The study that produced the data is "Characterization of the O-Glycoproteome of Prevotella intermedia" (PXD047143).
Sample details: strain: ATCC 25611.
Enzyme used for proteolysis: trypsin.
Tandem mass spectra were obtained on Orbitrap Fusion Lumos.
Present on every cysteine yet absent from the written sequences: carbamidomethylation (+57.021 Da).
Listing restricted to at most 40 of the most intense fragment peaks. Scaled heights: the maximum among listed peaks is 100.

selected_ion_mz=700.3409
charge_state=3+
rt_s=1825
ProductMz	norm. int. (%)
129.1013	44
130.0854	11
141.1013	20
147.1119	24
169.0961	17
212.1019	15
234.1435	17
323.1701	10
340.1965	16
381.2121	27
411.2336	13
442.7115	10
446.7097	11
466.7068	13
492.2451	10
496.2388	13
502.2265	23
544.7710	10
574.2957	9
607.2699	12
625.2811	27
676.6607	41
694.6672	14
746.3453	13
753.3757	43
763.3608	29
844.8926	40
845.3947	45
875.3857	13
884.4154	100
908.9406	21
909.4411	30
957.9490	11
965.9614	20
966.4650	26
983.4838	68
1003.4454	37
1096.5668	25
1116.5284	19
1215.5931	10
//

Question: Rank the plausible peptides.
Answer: APNKYGDEQLVMKEDFSK
Confidence in the match: confident

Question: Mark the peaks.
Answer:
884.4154,y7
983.4838,y8
845.3947,y14(2+) M+1
129.1013,y1-H2O
753.3757,y6
676.6607,y17(3+)
844.8926,y14(2+)
1003.4454,b9
909.4411,y15(2+) M+1
763.3608,y13(2+)
625.2811,y5
381.2121,y3
966.4650,y8-NH3
1096.5668,y9
147.1119,y1
502.2265,b9(2+)
908.9406,y15(2+)
141.1013,a2
965.9614,y16(2+)
1116.5284,b10
234.1435,y2
169.0961,b2
340.1965,int. PNK
212.1019,int. PN
694.6672,p-NH3(3+)
411.2336,b4
746.3453,b7
496.2388,y4
875.3857,b8
607.2699,y5-H2O
130.0854,y1-NH3
1215.5931,b11
442.7115,y7(2+)
492.2451,y8(2+)
574.2957,b5